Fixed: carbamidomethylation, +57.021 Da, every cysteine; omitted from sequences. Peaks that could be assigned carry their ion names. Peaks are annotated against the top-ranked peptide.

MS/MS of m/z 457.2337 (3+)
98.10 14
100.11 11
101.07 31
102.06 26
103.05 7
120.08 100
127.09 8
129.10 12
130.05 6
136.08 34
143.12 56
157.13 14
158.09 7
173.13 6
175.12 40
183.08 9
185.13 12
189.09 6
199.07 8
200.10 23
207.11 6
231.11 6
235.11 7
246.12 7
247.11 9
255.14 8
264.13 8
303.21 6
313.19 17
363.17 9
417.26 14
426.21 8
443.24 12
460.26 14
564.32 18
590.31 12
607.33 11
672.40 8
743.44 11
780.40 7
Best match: no confident match

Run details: The peptides come from proteins digested with trypsin. Dissociation method: HCD.